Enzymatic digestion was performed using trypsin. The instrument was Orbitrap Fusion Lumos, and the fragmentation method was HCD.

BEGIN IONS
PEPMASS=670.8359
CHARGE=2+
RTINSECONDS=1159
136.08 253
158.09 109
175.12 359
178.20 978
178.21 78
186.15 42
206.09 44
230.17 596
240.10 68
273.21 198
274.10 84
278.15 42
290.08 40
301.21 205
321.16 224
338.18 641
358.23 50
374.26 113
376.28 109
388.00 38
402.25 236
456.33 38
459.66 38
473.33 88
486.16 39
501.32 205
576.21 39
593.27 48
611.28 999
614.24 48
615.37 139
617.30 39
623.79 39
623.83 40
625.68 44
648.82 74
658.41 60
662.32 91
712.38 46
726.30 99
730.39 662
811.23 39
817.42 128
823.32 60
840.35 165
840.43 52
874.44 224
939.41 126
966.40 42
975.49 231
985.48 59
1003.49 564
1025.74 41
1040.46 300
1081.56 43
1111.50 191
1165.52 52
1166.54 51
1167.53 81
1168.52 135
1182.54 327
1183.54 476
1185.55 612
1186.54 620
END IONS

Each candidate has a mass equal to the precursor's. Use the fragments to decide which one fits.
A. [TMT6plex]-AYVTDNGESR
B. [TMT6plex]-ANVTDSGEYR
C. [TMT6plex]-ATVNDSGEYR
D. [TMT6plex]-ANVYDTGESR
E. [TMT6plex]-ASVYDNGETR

The answer is C, [TMT6plex]-ATVNDSGEYR.

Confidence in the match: 99%
Annotated peaks:
175.12  y1
338.18  y2
611.28  y5
726.30  y6
840.35  y7
939.41  y8
1040.46  y9
301.21  b1
402.25  b2
501.32  b3
615.37  b4
730.39  b5
817.42  b6
874.44  b7
1003.49  b8
1166.54  b9
158.09  y1-NH3
321.16  y2-NH3
593.27  y5-H2O
823.32  y7-NH3
712.38  b5-H2O
985.48  b8-H2O
273.21  a1
374.26  a2
473.33  a3
975.49  a8
662.32  precursor-NH3(2+)
274.10  int(SGE)
136.08  Y immonium
230.17  whole tag